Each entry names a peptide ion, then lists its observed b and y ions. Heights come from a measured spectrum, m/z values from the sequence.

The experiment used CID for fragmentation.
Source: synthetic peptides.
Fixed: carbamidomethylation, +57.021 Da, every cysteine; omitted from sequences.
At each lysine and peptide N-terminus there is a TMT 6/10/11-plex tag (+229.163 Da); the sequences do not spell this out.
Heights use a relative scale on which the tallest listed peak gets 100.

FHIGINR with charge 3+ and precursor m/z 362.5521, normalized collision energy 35
175.119	1	y1
257.652	25	b2++
286.679	28	y5++
289.162	4	y2
314.194	16	b3++
342.705	13	b4++
377.239	6	b1
399.247	2	b5++
402.246	13	y3
456.269	2	b6++
459.267	100	y4
514.298	85	b2
572.352	13	y5

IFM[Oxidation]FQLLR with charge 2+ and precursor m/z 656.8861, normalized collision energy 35
288.203	8	y2
343.254	100	b1
401.287	18	y3
412.228	1	y6++
485.763	2	y7++
490.323	40	b2
529.346	14	y4
637.358	38	b3
676.414	19	y5
784.427	11	b4
823.449	16	y6
912.485	38	b5
970.518	84	y7
1025.569	41	b6
1138.653	53	b7

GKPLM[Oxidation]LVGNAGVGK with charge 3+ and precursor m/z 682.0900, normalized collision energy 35
376.276	13	y1
433.297	87	y2
501.315	20	b5++
532.366	20	y3
557.857	40	b6++
589.387	100	y4
607.391	100	b7++
635.901	40	b8++
644.450	13	b2
660.424	40	y5
692.923	27	b9++
728.442	73	b10++
756.952	47	b11++
774.467	40	y6
806.486	73	b12++
831.489	73	y7
834.997	20	b13++
930.557	13	y8

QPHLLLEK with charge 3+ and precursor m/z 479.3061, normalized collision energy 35
296.674	60	b3++
309.705	2	y3++
353.216	100	b4++
358.229	5	b1
366.247	1	y4++
376.276	21	y1
409.758	67	b5++
422.789	4	y5++
455.282	1	b2
466.300	27	b6++
505.318	52	y2
530.821	21	b7++
539.845	2	y7++
592.340	28	b3
618.402	63	y3
705.424	4	b4
731.486	33	y4
818.509	1	b5
844.570	4	y5

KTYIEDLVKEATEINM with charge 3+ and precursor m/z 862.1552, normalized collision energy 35
264.101	2	y2
377.185	2	y3
426.273	5	b3++
482.815	2	b4++
547.337	10	b5++
604.850	59	b6++
607.276	2	y5
661.392	24	b7++
710.926	29	b8++
807.355	10	y7
810.921	2	y12++
889.555	51	b9++
954.076	20	b10++
989.595	66	b11++
1040.119	34	b12++
1093.666	2	b5
1104.640	98	b13++
1161.182	100	b14++
1164.613	12	y8
1208.693	7	b6
1218.204	17	b15++
1263.682	5	y9
1321.777	5	b7
1376.766	7	y10

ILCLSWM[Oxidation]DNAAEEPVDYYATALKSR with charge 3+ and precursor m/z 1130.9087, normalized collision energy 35
343.254	6	b1
402.269	3	y5++
452.793	4	y6++
456.338	14	b2
488.311	5	y7++
569.843	6	y8++
616.369	24	b3
619.409	10	y3
651.374	100	y9++
708.888	10	y10++
729.453	36	b4
732.493	12	y4
758.422	3	y11++
803.530	12	y5
806.948	60	y12++
816.485	32	b5
871.470	24	y13++
904.578	19	y6
935.991	8	y14++
971.510	13	y15++
975.615	31	y7
1002.564	18	b6
1007.028	12	y16++
1064.050	42	y17++
1138.678	20	y8
1149.600	12	b7
1195.081	6	y19++
1264.627	36	b8
1288.120	15	y20++
1301.741	28	y9
1331.636	26	y21++
1378.670	9	b9
1388.178	9	y22++
1416.768	20	y10
1449.707	15	b10
1468.194	5	y23++
1515.837	8	y11
1520.744	13	b11
1524.736	24	y24++
1565.287	4	b23++
1608.803	7	b24++
1612.890	72	y12
1649.786	15	b12
1741.932	12	y13
1778.829	32	b13
1870.975	6	y14
1942.012	6	y15
1974.950	3	b15

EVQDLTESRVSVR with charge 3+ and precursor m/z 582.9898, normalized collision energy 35
175.119	6	y1
230.648	4	y4++
274.187	2	y2
352.214	50	y6++
359.213	7	b1
361.219	6	y3
416.735	2	y7++
458.281	16	b2
460.288	11	y4
467.259	3	y8++
523.801	99	y9++
586.340	6	b3
644.341	10	b9++
645.344	4	y11++
693.875	2	b10++
694.878	10	y12++
701.367	100	b4
703.421	7	y6
737.391	24	b11++
786.925	32	b12++
814.451	8	b5
915.498	3	b6
1044.541	10	b7
1046.595	2	y9

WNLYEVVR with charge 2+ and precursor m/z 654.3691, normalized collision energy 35
274.187	5	y2
373.256	30	y3
416.250	15	b1
502.298	9	y4
530.292	23	b2
643.377	31	b3
665.362	14	y5
778.446	20	y6
806.440	27	b4
892.489	46	y7
935.482	100	b5
1034.551	61	b6
1133.619	46	b7

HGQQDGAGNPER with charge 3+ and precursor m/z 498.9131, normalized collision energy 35
175.119	4	y1
184.118	2	b1++
201.111	2	y3++
212.629	1	b2++
258.132	2	y4++
276.658	22	b3++
286.643	1	y5++
304.162	1	y2
322.162	1	y6++
340.688	61	b4++
350.672	1	y7++
367.229	16	b1
398.201	100	b5++
401.214	44	y3
408.186	4	y8++
424.251	8	b2
426.712	65	b6++
462.230	76	b7++
472.215	18	y9++
490.741	9	b8++
515.257	14	y4
547.762	40	b9++
552.309	39	b3
564.755	3	y11++
572.279	73	y5
643.316	18	y6
660.810	8	b11++
680.368	6	b4
700.337	54	y7
795.395	3	b5
815.364	32	y8
852.416	1	b6
943.423	5	y9

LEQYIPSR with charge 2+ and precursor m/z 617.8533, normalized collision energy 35
175.119	3	y1
343.254	27	b1
359.204	37	y3
472.297	54	b2
600.355	25	b3
635.351	12	y5
763.419	85	b4
876.503	100	b5
892.452	40	y7
973.556	1	b6
1060.588	18	b7

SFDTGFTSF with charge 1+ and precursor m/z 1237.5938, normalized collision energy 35
464.271	10	b2
579.298	100	b3
680.345	20	b4
737.367	34	b5
884.435	80	b6
921.399	1	y8
985.483	57	b7
1072.515	52	b8